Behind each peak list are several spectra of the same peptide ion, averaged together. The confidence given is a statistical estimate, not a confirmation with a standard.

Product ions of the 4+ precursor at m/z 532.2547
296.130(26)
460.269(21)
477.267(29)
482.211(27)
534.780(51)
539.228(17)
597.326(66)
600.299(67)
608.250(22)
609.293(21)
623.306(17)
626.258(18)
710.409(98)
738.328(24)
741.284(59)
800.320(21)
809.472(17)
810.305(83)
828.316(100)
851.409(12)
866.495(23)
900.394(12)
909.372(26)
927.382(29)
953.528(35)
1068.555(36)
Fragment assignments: y4 = 460.269, y5 +H = 597.326, y6 +L = 710.409, y7 +V = 809.472, y8 +G = 866.495, y9 +S = 953.528, y9^2+ = 477.267, y10 +D = 1068.555, y10^2+ = 534.780, y11^2+ +M = 600.299, b3 +GTH = 296.130, b4 +W = 482.211, b5 +G = 539.228, b6 +S = 626.258, b7 +D = 741.284, b8 +S = 828.316, b9 +V = 927.382, b6-H2O = 608.250, b8-H2O = 810.305, b9-H2O = 909.372, a8 = 800.320
Peptide: GTHWGSDSVMDSGVLHEIAK [almost certain]
Mods: none | Chemical formula: C91H140N26O31S | Calculated monoisotopic mass: 2124.9899 Da | Intensity explained: 91% | Protein match: Deoxymugineic acid synthase 1 (DMAS1, B4F9A4) | Residues: 213-232 | Species: Zea mays | Order not fixed by the main ion series: G1-H3, E17-K20

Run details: The sample comes from Zea mays. The technique used to fragment the peptides was CID.